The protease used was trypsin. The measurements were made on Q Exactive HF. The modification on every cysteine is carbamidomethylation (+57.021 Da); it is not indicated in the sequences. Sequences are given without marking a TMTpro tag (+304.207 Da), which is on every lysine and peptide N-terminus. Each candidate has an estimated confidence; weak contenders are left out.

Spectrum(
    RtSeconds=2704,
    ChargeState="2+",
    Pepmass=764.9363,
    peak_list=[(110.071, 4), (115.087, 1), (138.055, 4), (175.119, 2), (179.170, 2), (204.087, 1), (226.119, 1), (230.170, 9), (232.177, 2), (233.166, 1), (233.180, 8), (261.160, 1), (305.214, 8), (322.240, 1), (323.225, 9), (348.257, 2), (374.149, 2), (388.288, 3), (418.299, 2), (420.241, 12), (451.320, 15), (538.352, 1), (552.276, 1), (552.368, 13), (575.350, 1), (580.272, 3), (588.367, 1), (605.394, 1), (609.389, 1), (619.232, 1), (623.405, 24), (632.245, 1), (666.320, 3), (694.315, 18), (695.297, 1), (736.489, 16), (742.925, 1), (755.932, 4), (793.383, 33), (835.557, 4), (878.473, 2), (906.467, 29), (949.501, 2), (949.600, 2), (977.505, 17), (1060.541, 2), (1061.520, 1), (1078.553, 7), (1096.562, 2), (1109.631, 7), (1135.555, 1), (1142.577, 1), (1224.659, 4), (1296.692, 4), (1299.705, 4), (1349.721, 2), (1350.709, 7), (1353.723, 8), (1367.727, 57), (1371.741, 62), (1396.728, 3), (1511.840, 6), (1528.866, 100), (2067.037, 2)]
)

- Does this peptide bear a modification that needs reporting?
  No reportable modification.

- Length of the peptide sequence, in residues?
  Its length is 8 residues.

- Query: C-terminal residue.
  Lysine (K).

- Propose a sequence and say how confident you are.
  DCNVIATK - 0.99

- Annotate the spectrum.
  y1 451.320
y2 552.368
y3 623.405
y4 736.489
y5 835.557
y6 949.600
y7 1109.631
b1 420.241
b2 580.272
b3 694.315
b4 793.383
b5 906.467
b6 977.505
b7 1078.553
y3-18 605.394
b7-18 1060.541
b7-17 1061.520
a2 552.276
a3 666.320
a5 878.473
p-18^2 755.932
p 1528.866
CNV internal 374.149
whole tag 305.214